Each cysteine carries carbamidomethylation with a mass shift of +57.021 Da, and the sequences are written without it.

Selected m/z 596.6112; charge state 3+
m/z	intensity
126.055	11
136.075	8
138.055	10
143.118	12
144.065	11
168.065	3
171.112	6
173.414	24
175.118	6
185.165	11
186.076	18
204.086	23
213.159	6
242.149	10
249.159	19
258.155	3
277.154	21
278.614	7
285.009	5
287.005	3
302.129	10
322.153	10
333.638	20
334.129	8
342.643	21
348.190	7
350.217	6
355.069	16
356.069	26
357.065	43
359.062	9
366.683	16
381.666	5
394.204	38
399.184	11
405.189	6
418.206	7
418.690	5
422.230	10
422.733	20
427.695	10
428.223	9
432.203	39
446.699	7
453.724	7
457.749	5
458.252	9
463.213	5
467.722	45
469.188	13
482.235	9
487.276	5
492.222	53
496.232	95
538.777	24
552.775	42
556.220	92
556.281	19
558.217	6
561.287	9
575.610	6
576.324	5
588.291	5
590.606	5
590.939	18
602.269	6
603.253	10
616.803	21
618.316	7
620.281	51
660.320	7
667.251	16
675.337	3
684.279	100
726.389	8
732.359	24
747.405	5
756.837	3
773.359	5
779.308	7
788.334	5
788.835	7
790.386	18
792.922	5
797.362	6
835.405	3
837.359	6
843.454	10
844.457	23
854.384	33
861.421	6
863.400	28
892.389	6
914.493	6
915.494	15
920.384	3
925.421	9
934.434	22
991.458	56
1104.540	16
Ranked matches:
  VLHHMGGMAGLQSM[+15.9949]M[+15.9949]R [0.99]
Chemical formula: C72H122N24O21S4; Theoretical neutral mass: 1786.8099 Da; Mass error: +1.0 ppm; Explained intensity: 64%; Taxon: Homo sapiens; Measured neutral mass: 1786.812 Da; Residues whose order the peaks leave open: V1-L2
Peak assignments: 684.279 is y5, 496.232 is b10 2+, 556.220 is y4, 991.458 is b10, 492.222 is y4-CH4SO, 620.281 is y5-CH4SO, 467.722 is b9 2+, 552.775 is b11 2+, 432.203 is b8 2+, 854.384 is y7, 863.400 is b8, 732.359 is b7, 934.434 is b9, 342.643 is y5 2+, 616.803 is b12 2+, 333.638 is y5-H2O 2+, 590.939 is p-NH3 3+, 790.386 is y7-CH4SO, 1104.540 is b11, 667.251 is y5-NH3, 366.683 is b7 2+, 469.188 is y3, 143.118 is int GL-CO, 185.165 is a2, 399.184 is y6 2+, 242.149 is int LQ, 322.153 is y2, 427.695 is y7 2+, 925.421 is y8, 334.129 is y5-NH3 2+, 788.835 is y14 2+ iso1, 278.614 is y4 2+, 618.316 is b5, 660.320 is b13 2+, 213.159 is b2, 175.118 is y1, 171.112 is int GL, 861.421 is y8-CH4SO, 405.189 is y3-CH4SO, 350.217 is b3, 797.362 is y6, 837.359 is y7-NH3, 487.276 is b4, 590.606 is p-H2O 3+, 788.334 is y14 2+, 463.213 is y8 2+, 418.690 is y7-H2O 2+, 258.155 is y2-CH4SO, 675.337 is b6, 835.405 is a8

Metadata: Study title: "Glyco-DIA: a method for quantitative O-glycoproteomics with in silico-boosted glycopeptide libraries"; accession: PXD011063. The material is from Homo sapiens. The sample: material: cells; extract: tryptic digest, VVA lectin enrichment (Tn glycopeptides). Protease for the digest: trypsin. MS2 spectra: HCD, acquired on Orbitrap Fusion.